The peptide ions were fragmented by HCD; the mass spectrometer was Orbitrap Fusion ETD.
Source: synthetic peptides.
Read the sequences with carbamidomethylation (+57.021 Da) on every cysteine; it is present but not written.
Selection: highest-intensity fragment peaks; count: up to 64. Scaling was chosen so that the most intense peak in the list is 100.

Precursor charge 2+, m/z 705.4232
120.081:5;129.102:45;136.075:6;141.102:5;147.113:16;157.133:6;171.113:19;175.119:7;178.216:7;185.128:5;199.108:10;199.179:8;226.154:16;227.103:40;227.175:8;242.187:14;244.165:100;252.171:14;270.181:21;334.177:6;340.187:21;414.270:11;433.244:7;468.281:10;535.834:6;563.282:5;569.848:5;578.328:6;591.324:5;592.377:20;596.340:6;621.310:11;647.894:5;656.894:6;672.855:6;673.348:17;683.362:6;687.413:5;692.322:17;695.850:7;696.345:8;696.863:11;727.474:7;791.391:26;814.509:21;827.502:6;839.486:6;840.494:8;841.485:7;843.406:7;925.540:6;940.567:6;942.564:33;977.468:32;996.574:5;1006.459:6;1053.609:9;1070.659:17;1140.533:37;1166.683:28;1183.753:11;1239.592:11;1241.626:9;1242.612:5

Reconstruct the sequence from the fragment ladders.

The precursor, m/z 705.4232 with charge state 2+, has neutral mass 1408.832 Da.

From the C-terminus, the y series, with water plus one proton (19.018) as its origin:
y1 147.113: +128.095 = K
y2 244.165: +97.052 = P
y4 414.270: +170.105 = possibly A + V, or G + L/I (order not shown)
y ion 727.474: +313.204 = an unresolved gap
y ion 814.509: +87.035 = S
y ion 942.564: +128.055 = Q
y ion 1070.659: +128.095 = K
y ion 1183.753: +113.094 = L/I
Delta mass, final y ion to intact peptide (MH+): 226.09 = possibly E + P (order not shown)

Start at 1.007 (a proton) and follow the b series from the N-terminus:
b2 227.103: +226.096 = possibly E + P (order not shown)
b3 340.187: +113.084 = L/I
b4 468.281: +128.094 = K
b5 596.340: +128.059 = Q
b6 683.362: +87.022 = S
b ion 996.574: +313.212 = an unresolved gap
b ion 1053.609: +57.035 = G
b ion 1166.683: +113.074 = L/I
The gap from the last b ion to the whole peptide (MH+, less water) is 225.15, which corresponds to possibly K + P (order not shown)

Partial sequence: <226.096>LKQS<313.212>GLPK. Each L may be isoleucine.

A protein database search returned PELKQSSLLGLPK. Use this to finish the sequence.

- PE: calculated 226.095, observed 226.096
- SLL: calculated 313.200, observed 313.212
Its calculated mass is 1408.829 Da, and the precursor gives 1408.832.

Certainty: firm
Peak annotations: 129.102 is y1-H2O | 147.113 is y1 | 171.113 is int(LG) | 199.108 is a2 | 199.179 is int(LL-CO) | 226.154 is y2-H2O | 227.103 is b2 | 227.175 is int(LL) | 242.187 is int(LK) | 244.165 is y2 | 340.187 is b3 | 414.270 is y4 | 433.244 is b8-H2O²⁺ | 468.281 is b4 | 535.834 is y10²⁺ | 578.328 is b5-H2O | 592.377 is y11²⁺ | 596.340 is b5 | 647.894 is y12-H2O²⁺ | 656.894 is y12²⁺ | 683.362 is b6 | 727.474 is y7 | 814.509 is y8 | 925.540 is y9-NH3 | 942.564 is y9 | 996.574 is b9 | 1053.609 is b10 | 1070.659 is y10 | 1166.683 is b11 | 1183.753 is y11